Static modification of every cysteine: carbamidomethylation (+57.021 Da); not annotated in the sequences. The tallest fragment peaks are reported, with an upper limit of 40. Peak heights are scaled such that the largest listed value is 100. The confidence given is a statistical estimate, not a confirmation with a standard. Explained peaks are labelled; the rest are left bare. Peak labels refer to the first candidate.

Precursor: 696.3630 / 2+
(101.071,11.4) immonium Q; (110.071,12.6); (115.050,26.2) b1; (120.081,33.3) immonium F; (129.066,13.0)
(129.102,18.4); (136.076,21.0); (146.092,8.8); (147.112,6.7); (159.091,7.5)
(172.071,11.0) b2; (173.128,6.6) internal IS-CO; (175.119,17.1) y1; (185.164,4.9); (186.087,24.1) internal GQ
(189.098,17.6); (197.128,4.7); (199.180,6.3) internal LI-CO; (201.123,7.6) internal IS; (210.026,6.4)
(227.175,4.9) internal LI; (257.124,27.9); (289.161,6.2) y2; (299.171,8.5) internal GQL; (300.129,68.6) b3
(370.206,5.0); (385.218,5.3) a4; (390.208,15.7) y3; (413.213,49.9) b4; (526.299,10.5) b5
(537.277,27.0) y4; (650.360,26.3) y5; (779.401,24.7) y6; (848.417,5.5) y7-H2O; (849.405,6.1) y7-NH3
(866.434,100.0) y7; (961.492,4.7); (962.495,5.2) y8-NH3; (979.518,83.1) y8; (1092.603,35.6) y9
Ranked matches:
1) [Carbamyl]-AGQLISELFTNR	45%
2) [Carbamyl]-AGQLLSELFTNR	45%
Neutral mass: 1390.711 Da

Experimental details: Taxonomy: Homo sapiens. Conditions of this sample: material: lung tissue; clinical group: lung adenocarcinoma tumor; method: nanoLC-MS/MS, Q Exactive Plus, data-dependent, label-free. The digestion used trypsin. The spectra were recorded with HCD fragmentation.